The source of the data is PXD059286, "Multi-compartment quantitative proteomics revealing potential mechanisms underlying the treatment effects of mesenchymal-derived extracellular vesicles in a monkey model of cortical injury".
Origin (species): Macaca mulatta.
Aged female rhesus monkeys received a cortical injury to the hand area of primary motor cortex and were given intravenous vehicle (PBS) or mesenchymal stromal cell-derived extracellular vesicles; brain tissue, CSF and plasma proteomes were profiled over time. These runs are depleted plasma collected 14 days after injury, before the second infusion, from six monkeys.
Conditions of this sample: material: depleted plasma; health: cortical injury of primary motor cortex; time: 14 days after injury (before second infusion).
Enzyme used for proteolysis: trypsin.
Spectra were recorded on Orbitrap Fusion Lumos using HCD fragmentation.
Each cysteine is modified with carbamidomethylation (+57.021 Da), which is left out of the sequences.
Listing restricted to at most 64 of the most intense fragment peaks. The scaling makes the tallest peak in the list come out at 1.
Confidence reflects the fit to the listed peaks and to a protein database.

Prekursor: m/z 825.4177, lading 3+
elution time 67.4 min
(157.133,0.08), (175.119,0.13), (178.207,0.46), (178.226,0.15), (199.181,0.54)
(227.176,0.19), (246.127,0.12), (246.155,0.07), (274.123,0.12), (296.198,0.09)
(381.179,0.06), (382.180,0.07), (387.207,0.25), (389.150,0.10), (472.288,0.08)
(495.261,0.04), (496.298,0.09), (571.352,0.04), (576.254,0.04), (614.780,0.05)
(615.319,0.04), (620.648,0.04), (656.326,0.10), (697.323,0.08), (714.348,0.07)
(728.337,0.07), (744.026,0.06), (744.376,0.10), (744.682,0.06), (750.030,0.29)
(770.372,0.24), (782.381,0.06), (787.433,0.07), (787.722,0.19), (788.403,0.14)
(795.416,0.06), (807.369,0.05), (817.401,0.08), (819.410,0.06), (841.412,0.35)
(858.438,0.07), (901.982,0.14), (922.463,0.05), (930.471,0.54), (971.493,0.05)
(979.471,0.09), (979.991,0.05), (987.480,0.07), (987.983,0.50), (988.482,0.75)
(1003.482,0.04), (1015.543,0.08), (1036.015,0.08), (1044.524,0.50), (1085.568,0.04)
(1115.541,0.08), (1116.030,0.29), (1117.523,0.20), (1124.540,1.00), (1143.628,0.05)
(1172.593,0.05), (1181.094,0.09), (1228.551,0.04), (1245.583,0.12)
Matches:
1. LLCLDGSRKSVQEFANCHLAR 99%
Modified residues: only the fixed ones
Elemental formula: C104H172N34O32S2
Calculated monoisotopic mass: 2473.2318 Da
Precursor mass error: -0.2 ppm
Share of listed intensity explained: 73%
Cleavages seen: 15 of 20
Precursor neutral mass: 2473.231 Da
What each peak is:
(157.133,0.08) n/a, (175.119,0.13) y1, (178.207,0.46) n/a, (178.226,0.15) n/a, (199.181,0.54) a2
(227.176,0.19) b2, (246.127,0.12) internal-LC-CO, (246.155,0.07) y2, (274.123,0.12) internal-LC, (296.198,0.09) n/a
(381.179,0.06) n/a, (382.180,0.07) n/a, (387.207,0.25) b3, (389.150,0.10) internal-CLD, (472.288,0.08) n/a
(495.261,0.04) n/a, (496.298,0.09) y4, (571.352,0.04) n/a, (576.254,0.04) n/a, (614.780,0.05) y10-NH3++
(615.319,0.04) b5, (620.648,0.04) n/a, (656.326,0.10) y5, (697.323,0.08) n/a, (714.348,0.07) n/a
(728.337,0.07) n/a, (744.026,0.06) n/a, (744.376,0.10) n/a, (744.682,0.06) n/a, (750.030,0.29) y19+++
(770.372,0.24) y6, (782.381,0.06) n/a, (787.433,0.07) n/a, (787.722,0.19) y20+++, (788.403,0.14) n/a
(795.416,0.06) n/a, (807.369,0.05) n/a, (817.401,0.08) n/a, (819.410,0.06) parent-H2O+++, (841.412,0.35) y7
(858.438,0.07) y14++, (901.982,0.14) n/a, (922.463,0.05) n/a, (930.471,0.54) y16++, (971.493,0.05) n/a
(979.471,0.09) y17-NH3++, (979.991,0.05) n/a, (987.480,0.07) n/a, (987.983,0.50) y17++, (988.482,0.75) y8
(1003.482,0.04) n/a, (1015.543,0.08) n/a, (1036.015,0.08) y18-NH3++, (1044.524,0.50) y18++, (1085.568,0.04) n/a
(1115.541,0.08) y19-H2O++, (1116.030,0.29) y19-NH3++, (1117.523,0.20) y9, (1124.540,1.00) y19++, (1143.628,0.05) n/a
(1172.593,0.05) n/a, (1181.094,0.09) y20++, (1228.551,0.04) y10-NH3, (1245.583,0.12) y10